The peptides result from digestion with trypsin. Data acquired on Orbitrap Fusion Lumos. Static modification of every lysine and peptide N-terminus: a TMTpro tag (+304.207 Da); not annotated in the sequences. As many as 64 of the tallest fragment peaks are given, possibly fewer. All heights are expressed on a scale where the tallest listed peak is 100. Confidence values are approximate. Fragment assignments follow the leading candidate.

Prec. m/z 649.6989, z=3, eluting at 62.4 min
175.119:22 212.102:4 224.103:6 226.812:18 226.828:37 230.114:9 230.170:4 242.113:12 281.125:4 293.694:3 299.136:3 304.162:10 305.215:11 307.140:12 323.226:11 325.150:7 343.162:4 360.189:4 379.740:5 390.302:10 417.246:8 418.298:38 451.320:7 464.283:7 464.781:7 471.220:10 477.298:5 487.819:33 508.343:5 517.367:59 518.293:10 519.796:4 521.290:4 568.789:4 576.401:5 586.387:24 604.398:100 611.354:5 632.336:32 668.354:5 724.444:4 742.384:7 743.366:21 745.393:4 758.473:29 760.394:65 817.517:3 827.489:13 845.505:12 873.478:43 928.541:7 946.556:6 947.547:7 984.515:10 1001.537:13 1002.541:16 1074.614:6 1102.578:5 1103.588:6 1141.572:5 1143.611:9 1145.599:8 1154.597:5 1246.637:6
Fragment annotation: 604.398 b3, 760.394 y6, 517.367 b2, 873.478 y7, 418.298 b1, 632.336 y5, 758.473 b5, 586.387 b3-H2O, 175.119 y1, 743.366 y6-NH3, 1002.541 y8 M+1, 827.489 b6-H2O, 1001.537 y8, 845.505 b6, 242.113 int SPG, 305.215 intact tag, 518.293 y4, 390.302 a1, 304.162 y2, 984.515 y8-NH3, 471.220 int PGSTQ, 230.114 int TQ, 417.246 y3, 742.384 y6-H2O, 928.541 b7-H2O, 946.556 b7, 1074.614 b8, 224.103 int SPG-H2O, 1246.637 y11, 1103.588 y9 M+1, 576.401 a3, 1102.578 y9, 212.102 int TQ-H2O, 343.162 int PGST
Matches:
* LVSPGSTQIQNTIER (firm, 99%)
Formula: C77[13C]7H144N22[15N]2O28
Calculated mass: 1946.0757 Da
Share of listed intensity explained: 73%
Bond coverage: 14 of 14
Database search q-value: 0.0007
From protein: Aconitate hydratase A (leuC, Q6MJJ3)
Organism: Bdellovibrio bacteriovorus
Neutral mass: 1946.075 Da
Cleavage: one end was not made by the enzyme
Order not shown by the fragments: none